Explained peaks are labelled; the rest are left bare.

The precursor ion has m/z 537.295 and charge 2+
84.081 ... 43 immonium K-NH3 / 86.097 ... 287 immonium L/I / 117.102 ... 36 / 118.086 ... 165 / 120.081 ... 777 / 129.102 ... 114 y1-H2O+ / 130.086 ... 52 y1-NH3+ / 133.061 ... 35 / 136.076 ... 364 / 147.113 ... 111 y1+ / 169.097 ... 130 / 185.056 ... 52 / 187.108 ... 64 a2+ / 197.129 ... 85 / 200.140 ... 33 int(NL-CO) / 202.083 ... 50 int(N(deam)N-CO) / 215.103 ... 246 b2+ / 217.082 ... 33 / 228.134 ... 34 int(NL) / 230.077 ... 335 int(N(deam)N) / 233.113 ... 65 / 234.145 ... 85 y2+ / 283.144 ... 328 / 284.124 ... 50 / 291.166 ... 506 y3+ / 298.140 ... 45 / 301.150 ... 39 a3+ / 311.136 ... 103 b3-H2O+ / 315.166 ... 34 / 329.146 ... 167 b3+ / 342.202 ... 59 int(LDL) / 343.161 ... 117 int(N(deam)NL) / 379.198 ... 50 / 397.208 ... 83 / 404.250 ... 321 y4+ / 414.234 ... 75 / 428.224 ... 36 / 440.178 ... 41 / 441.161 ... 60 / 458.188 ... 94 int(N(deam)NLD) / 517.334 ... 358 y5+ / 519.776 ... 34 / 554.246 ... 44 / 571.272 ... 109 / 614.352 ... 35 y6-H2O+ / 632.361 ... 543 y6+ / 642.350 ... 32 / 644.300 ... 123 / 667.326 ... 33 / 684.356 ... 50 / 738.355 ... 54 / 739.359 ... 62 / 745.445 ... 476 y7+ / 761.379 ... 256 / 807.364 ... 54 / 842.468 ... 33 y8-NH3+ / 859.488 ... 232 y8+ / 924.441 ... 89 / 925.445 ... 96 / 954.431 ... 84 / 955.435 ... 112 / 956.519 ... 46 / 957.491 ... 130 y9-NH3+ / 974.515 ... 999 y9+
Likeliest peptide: VN(deam)NLDLLGSK (secure)
Mods: deamidation on N2
Calculated monoisotopic mass: 1072.5764 Da
Share of listed intensity explained: 60%
Cleavages seen: 9 of 9
Organism: Synechocystis sp.
Order taken from the database: none

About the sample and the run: Biological source: Synechocystis sp. PCC 6803 substr. GT-I. Sample details: strain: PCC 6803 substrain GT-I; material: cells; medium: BG-11; setting: turbidostat photobioreactor, artificial day-night light regime, 7% CO2. The proteins underwent trypsin digestion. The fragmentation method was HCD, and the measurements were made on Q Exactive HF.